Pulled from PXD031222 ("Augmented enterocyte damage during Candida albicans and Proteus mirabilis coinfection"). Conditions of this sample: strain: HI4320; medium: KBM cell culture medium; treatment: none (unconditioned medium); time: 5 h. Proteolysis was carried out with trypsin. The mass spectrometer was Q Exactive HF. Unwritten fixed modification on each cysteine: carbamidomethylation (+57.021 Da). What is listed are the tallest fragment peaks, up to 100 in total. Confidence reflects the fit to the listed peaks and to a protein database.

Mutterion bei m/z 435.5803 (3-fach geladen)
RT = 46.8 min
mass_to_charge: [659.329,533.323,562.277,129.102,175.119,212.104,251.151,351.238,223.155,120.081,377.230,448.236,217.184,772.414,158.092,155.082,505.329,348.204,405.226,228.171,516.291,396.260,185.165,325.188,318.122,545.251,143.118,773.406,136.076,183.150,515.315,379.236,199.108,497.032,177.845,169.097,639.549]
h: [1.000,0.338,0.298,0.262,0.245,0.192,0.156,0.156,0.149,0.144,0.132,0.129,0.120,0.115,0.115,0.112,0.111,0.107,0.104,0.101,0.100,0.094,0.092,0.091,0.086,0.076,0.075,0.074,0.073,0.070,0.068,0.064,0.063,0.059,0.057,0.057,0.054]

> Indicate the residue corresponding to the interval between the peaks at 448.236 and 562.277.
Spacing 114.041 -> asparagine (N), residue mass 114.043.

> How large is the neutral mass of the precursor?
M = (m/z − 1.00728) × 3 = 1303.719 Da.

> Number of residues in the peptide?
11 amino acid residues.

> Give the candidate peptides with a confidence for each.
KGPLHLPNLCR
Probability correct: 99%

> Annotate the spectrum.
y_1 = 175.119; y_3 = 448.236; y_4 = 562.277; y_5 = 659.329; y_6 = 772.414; b_4 = 396.260; b_5 = 533.323; y_1-NH3 = 158.092; y_2-NH3 = 318.122; y_4-NH3 = 545.251; b_2-NH3 = 169.097; b_4-NH3 = 379.236; b_5-H2O = 515.315; b_5-NH3 = 516.291; a_5 = 505.329; int(GP) = 155.082; int(PN) = 212.104; int(LH-CO) = 223.155; int(LH) = 251.151; int(LPN) = 325.188; int(PLH) = 348.204; int(GPLH) = 405.226

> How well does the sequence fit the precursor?
m/z (calc) = 435.5800; error = +0.6 ppm.

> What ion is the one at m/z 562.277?
Peak m/z 562.277 -> y_4: the last 4 residues (NLCR), charge 1+.